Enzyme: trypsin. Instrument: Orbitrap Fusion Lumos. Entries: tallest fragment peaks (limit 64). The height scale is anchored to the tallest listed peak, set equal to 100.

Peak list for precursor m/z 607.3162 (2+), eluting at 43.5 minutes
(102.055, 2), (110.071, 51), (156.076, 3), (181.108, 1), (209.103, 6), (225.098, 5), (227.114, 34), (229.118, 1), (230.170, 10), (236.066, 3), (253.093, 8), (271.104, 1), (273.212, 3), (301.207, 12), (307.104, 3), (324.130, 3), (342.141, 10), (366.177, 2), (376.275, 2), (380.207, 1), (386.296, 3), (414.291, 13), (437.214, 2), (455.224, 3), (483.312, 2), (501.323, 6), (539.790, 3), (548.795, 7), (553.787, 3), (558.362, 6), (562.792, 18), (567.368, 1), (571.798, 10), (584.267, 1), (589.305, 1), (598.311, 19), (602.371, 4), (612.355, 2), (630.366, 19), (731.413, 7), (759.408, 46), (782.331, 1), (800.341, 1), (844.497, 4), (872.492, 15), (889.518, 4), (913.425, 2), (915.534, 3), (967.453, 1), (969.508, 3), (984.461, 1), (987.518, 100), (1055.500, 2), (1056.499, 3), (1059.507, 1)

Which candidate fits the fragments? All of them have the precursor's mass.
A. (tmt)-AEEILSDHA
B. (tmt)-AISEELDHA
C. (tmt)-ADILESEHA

B, namely (tmt)-AISEELDHA. Tally of matched b and y ions: 7 for A, 14 for B and 5 for C.

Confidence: 99%
Fragment annotation: b7 987.518 | imm(H) 110.071 | b5 759.408 | y2 227.114 | b4 630.366 | parent-18^2 598.311 | b8^2 562.792 | b6 872.492 | b2 414.291 | b1 301.207 | y3 342.141 | intact tag 230.170 | int(DH) 253.093 | a5 731.413 | b3 501.323 | y2-18 209.103 | int(DH-28) 225.098 | a4 602.371 | a6 844.497 | a1 273.212 | y3-18 324.130 | b7-18 969.508 | y4 455.224 | b8-18^2 553.787 | a2 386.296 | imm(E) 102.055 | int(LDH) 366.177 | b4-18 612.355 | y8 913.425 | b3-18 483.312 | y4-18 437.214 | int(LD) 229.118 | y5 584.267 | y7 800.341 | y7-18 782.331